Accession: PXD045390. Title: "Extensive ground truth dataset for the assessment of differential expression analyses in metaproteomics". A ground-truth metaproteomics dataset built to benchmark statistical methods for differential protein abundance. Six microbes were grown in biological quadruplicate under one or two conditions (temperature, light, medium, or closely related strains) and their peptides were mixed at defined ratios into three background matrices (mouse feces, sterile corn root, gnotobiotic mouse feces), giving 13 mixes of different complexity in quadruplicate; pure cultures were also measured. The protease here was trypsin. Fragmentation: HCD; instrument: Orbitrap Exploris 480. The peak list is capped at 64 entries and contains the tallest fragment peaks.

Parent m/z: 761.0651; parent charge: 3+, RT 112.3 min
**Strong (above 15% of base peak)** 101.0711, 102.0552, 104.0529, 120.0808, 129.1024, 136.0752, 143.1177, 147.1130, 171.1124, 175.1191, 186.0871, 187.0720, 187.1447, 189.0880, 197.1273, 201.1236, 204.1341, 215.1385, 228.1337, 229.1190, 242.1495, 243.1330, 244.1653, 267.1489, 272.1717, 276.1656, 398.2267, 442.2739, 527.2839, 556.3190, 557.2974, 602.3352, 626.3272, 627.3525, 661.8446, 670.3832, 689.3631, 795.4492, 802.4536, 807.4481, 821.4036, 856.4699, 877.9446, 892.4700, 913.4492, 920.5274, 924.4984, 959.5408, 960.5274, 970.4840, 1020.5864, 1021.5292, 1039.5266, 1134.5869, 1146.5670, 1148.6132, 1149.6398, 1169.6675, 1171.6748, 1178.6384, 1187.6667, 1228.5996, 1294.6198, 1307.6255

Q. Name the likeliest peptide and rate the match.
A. DLINALGDFAPPPRDQVADTR [90%]

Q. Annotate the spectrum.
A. 175.1191 is y1, 276.1656 is y2, 689.3631 is y6, 626.3272 is y11++, 661.8446 is y12++, 821.4036 is y15++, 877.9446 is y16++, 970.4840 is y18++, 229.1190 is b2, 527.2839 is b5, 1039.5266 is y9-H2O, 201.1236 is a2, 242.1495 is internal-ALG, 101.0711 is immonium Q, 120.0808 is immonium F

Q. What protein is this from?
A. Peptide chain release factor 3 (prfC, Q1MMG5, Rhizobium johnstonii), residues 259 to 279; number of other genes with the same peptide: 2.

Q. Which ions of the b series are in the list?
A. b2 and b5.